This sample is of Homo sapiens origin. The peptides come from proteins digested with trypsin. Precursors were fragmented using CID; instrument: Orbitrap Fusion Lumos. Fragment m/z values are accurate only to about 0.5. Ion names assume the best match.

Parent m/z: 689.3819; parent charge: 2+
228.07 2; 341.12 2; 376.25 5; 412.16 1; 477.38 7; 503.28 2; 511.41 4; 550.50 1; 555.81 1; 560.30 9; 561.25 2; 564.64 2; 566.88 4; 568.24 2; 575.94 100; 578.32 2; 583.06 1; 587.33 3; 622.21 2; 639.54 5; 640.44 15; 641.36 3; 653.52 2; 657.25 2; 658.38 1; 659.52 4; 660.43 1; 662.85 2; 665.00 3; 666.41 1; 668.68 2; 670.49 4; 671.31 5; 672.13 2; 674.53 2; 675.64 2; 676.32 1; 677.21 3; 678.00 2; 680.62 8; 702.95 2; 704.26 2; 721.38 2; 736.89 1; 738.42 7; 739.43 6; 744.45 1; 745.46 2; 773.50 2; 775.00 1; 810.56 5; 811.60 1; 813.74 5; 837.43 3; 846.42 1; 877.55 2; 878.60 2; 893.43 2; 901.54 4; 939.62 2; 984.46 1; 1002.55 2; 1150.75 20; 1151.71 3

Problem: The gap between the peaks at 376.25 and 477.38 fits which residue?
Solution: Observed 101.13, residue mass 101.05, matched to threonine (T).

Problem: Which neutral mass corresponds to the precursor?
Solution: It is 1376.749 Da, since (m/z − 1.00728) × 2 gives that value.

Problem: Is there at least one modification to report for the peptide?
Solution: Yes. The peptide carries the following: a TMT 6/10/11-plex tag on K10.

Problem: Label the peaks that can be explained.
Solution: 376.25 [y1] | 477.38 [y2] | 640.44 [y3] | 810.56 [y5] | 1150.75 [y8] | 575.94 [y8^2] | 738.42 [b7] | 901.54 [b8] | 1002.55 [b9] | 566.88 [y8-H2O^2] | 680.62 [parent-H2O^2] | 641.36 [y3 iso1] | 811.60 [y5 iso1] | 1151.71 [y8 iso1]

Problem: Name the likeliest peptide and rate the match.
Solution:
- VQPNEAVYTK[TMT6plex], probability 99%

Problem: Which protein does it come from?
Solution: Glucose-6-phosphate 1-dehydrogenase (G6PD, P11413), residues 394 to 403.

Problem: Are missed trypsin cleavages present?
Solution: No missed sites.

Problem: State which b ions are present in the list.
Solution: b7, b8 and b9.

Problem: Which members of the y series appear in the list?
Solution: y1, y2, y3, y5 and y8.